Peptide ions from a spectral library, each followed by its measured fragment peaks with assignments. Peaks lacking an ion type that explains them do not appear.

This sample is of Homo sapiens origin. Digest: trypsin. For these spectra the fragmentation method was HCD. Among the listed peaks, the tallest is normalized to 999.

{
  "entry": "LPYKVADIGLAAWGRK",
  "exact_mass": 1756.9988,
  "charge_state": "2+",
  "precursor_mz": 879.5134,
  "msms": [[129.1040, 671, "y1-H2O"], [136.0776, 365, "imm. Y"], [183.1514, 363, "a2"], [211.1468, 445, "b2"], [233.1314, 225, "internal PY-CO"], [261.1268, 239, "internal PY"], [292.1698, 304, "internal YK"], [360.2390, 126, "y3"], [374.2110, 188, "b3"], [389.2240, 369, "internal PYK"], [488.2936, 163, "internal PYKV"], [502.3102, 454, "b4"], [546.3240, 198, "y4"], [583.3685, 320, "b5-H2O"], [601.3794, 430, "b5"], [617.3583, 169, "y5"], [672.4101, 142, "b6"], [688.4000, 182, "y6"], [787.4437, 386, "b7"], [822.9765, 140, "y15^2"], [858.5035, 660, "y8"], [870.9988, 106, "parent-NH3^2"], [900.5353, 197, "b8"], [971.5907, 735, "y9"], [1086.6191, 494, "y10"], [1157.6555, 999, "y11"], [1256.7267, 825, "y12"], [1384.8242, 203, "y13"]]
}
Estimated probability: 99%

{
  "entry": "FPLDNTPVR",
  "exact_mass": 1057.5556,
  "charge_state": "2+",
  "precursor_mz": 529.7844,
  "msms": [[120.0807, 225, "imm. F"], [175.1186, 101, "y1"], [183.1488, 183, "internal PL-CO"], [211.1436, 92, "internal PL"], [217.1331, 225, "a2"], [245.1279, 165, "b2"], [326.1703, 70, "internal PLD"], [354.2125, 38, "y3-NH3"], [358.2123, 22, "b3"], [371.2389, 125, "y3"], [407.7216, 23, "y7^2"], [440.2114, 19, "internal PLDN"], [447.2447, 70, "y8-H2O^2"], [447.7394, 75, "y8-NH3^2"], [456.2498, 999, "y8^2"], [472.2856, 70, "y4"], [473.2362, 30, "b4"], [520.7762, 26, "parent-H2O^2"], [521.2745, 26, "parent-NH3^2"], [569.3010, 11, "y5-NH3"], [586.3293, 254, "y5"], [683.3472, 20, "y6-H2O"], [684.3283, 31, "y6-NH3"], [701.3553, 656, "y6"], [796.4291, 19, "y7-H2O"], [797.4151, 20, "y7-NH3"], [814.4390, 667, "y7"], [911.4922, 192, "y8"]]
}
Estimated probability: 99%

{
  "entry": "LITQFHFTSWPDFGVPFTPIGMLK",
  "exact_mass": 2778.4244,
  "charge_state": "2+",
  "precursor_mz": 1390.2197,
  "msms": [[448.2583, 157, "y4"], [658.3958, 535, "y6"], [712.4171, 62, "a6"], [740.4080, 203, "b6"], [759.4421, 125, "y7"], [887.4751, 273, "b7"], [988.5327, 162, "b8"], [1003.5644, 999, "y9"], [1075.5613, 141, "b9"], [1089.0428, 64, "y19^2"], [1089.5444, 130, "y19^2 M+1"], [1159.6508, 102, "y11"], [1243.6307, 248, "b10-H2O"], [1244.6232, 280, "b10-NH3"], [1261.6321, 377, "b10"], [1306.7203, 279, "y12"], [1381.2097, 89, "parent-H2O^2"], [1381.7169, 285, "parent-NH3^2"], [1473.7122, 192, "b12"], [1518.8015, 553, "y14"], [1620.7982, 60, "b13"], [1704.8760, 64, "y15"], [1705.8699, 104, "y15 M+1"], [1776.8829, 433, "b15"], [1777.8772, 525, "b15 M+1"], [1892.9695, 97, "y17"], [2022.0002, 71, "y18-H2O"], [2040.0203, 59, "y18"], [2041.0281, 99, "y18 M+1"], [2122.0654, 79, "b18"]]
}
Estimated probability: 99%

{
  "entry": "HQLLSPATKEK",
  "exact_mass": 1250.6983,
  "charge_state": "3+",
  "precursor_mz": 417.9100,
  "msms": [[110.0713, 358, "imm. H"], [129.1020, 371, "y1-H2O"], [130.0861, 60, "y1-NH3"], [141.1017, 72, "internal PA-CO"], [147.1119, 56, "y1"], [169.0966, 70, "internal PA"], [230.1493, 150, "internal TK"], [246.6481, 56, "b4^2"], [248.1134, 57, "b2-H2O"], [249.0961, 142, "b2-NH3"], [266.1240, 594, "b2"], [290.1654, 305, "b5^2"], [328.1912, 240, "y6-H2O^2"], [337.1959, 757, "y6^2"], [359.1915, 55, "internal TKE"], [361.1973, 372, "b3-H2O"], [379.2076, 932, "b3"], [380.7125, 281, "y7^2"], [398.2383, 83, "internal PATK"], [404.2497, 90, "y3"], [430.2299, 61, "internal ATKE"], [492.2907, 806, "b4"], [505.2979, 566, "y4"], [527.2820, 162, "internal PATKE"], [561.3125, 679, "b5-H2O"], [576.3329, 611, "y5"], [579.3228, 430, "b5"], [655.3751, 86, "y6-H2O"], [673.3875, 999, "y6"], [760.4184, 160, "y7"]]
}
Estimated probability: 90%

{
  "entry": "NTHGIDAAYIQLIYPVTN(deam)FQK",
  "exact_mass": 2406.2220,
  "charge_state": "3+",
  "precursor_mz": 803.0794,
  "msms": [[129.1019, 61, "y1-H2O"], [136.0753, 390, "imm. Y"], [147.1125, 90, "y1"], [242.1491, 262, "internal IQ"], [405.2109, 62, "y3-NH3"], [417.7204, 128, "y7^2"], [422.2379, 215, "y3"], [472.2145, 242, "b9^2"], [499.2524, 94, "y8^2"], [528.7574, 269, "b10^2"], [537.2660, 223, "y4"], [592.7870, 283, "b11^2"], [638.3116, 245, "y5"], [649.3293, 196, "b12^2"], [709.3232, 83, "b7"], [737.3823, 67, "y6"], [780.3574, 367, "b8"], [834.4342, 999, "y7"], [915.4341, 61, "a9"], [943.4233, 915, "b9"], [997.4963, 738, "y8"], [1056.5076, 269, "b10"], [1110.5851, 277, "y9"], [1184.5632, 290, "b11"], [1223.6698, 148, "y10"], [1297.6493, 152, "b12"]]
}
Estimated probability: 95%

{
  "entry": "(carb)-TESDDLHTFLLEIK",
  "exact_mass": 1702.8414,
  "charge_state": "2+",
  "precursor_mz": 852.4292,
  "msms": [[129.1022, 503, "y1-H2O"], [130.0862, 459, "y1-NH3"], [145.0609, 156, "b1"], [147.1129, 999, "y1"], [243.1340, 186, "internal LE"], [256.0927, 353, "b2-H2O"], [260.1967, 876, "y2"], [318.0930, 197, "internal SDD"], [371.2288, 393, "y3-H2O"], [389.2392, 225, "y3"], [447.1353, 189, "internal ESDD"], [499.2661, 166, "internal LHTF"], [500.7947, 156, "y8^2"], [502.3230, 264, "y4"], [591.1893, 136, "b5"], [615.4072, 182, "y5"], [762.4761, 216, "y6"], [841.3316, 184, "b7"], [863.5236, 470, "y7"], [942.3793, 224, "b8"], [1000.5822, 398, "y8"], [1071.4362, 154, "b9-H2O"], [1089.4484, 200, "b9"], [1202.5314, 284, "b10"], [1430.7520, 141, "y12"]]
}
Estimated probability: 99%